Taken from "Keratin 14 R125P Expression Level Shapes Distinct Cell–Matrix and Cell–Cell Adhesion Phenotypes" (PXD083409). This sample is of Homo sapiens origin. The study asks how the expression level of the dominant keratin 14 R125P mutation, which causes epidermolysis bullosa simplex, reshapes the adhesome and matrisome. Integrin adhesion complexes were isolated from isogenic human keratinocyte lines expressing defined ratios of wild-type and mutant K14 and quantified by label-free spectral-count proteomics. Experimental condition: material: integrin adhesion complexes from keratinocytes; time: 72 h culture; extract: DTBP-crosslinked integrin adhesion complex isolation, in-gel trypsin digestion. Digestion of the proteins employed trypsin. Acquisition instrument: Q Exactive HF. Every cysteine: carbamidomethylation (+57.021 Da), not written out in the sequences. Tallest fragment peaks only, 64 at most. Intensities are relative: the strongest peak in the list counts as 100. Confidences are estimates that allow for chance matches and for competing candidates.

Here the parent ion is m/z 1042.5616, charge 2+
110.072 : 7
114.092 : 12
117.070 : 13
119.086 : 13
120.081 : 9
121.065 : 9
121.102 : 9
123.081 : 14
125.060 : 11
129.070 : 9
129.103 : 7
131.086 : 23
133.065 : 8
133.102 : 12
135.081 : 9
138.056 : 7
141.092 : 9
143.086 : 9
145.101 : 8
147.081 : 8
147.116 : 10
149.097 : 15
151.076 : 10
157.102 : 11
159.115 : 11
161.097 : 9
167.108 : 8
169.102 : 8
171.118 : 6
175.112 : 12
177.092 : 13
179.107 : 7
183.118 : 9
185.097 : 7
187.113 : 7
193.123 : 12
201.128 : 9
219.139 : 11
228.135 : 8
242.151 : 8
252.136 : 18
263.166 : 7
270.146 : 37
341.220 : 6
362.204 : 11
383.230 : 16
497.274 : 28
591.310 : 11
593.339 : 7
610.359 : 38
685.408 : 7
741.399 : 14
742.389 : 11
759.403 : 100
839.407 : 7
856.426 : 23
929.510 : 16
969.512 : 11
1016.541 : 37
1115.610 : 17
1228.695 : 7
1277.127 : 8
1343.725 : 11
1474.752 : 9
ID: [Acetyl]-VQLNLMDLVSGIPATQSQK
Conf.: 0.90
Could also be: n/a
Molecular formula: C90H154N24O30S; Calculated monoisotopic mass: 2083.0983 Da; Explained intensity: 53%; Cleavages seen: 12 of 18; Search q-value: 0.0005; Protein match: Laminin subunit beta-3 (LAMB3, Q13751); Protein positions: 189-207; Taxon: Homo sapiens; Measured neutral mass: 2083.109 Da
Peak labels:
362.204	y(3)
591.310	y(5)
759.403	y(7)
929.510	y(9)
1016.541	y(10)
1115.610	y(11)
1228.695	y(12)
1343.725	y(13)
1474.752	y(14)
270.146	b(2)
383.230	b(3)
497.274	b(4)
610.359	b(5)
741.399	b(6)
856.426	b(7)
969.512	b(8)
129.103	y(1)-H2O
252.136	b(2)-H2O
839.407	b(7)-NH3
114.092	a(1)
242.151	a(2)
228.135	internal LN
341.220	internal LNL